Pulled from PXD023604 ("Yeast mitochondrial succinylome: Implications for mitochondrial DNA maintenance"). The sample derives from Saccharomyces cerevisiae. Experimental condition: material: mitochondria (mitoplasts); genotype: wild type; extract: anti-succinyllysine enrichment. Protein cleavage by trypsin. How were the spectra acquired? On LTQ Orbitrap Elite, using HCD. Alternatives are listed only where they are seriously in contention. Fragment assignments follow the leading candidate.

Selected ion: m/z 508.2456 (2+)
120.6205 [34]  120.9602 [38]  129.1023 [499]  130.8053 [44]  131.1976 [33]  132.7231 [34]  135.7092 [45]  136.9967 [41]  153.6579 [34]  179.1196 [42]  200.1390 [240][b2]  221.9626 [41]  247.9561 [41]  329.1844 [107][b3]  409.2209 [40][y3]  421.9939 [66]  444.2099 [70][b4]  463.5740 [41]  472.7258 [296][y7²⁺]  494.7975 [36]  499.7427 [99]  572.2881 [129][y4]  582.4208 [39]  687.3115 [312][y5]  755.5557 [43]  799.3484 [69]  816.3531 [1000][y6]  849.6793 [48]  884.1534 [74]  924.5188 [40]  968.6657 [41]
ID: AKEDYYAR (99%)
Intensity explained: 59% | Bond coverage: 5 of 7 | From protein: F(1)-ATPase inhibitor STF1, mitochondrial (STF1, P01098) | Location: 46-53 | Organism: Saccharomyces cerevisiae | Order not fixed by the main ion series: Y6-R8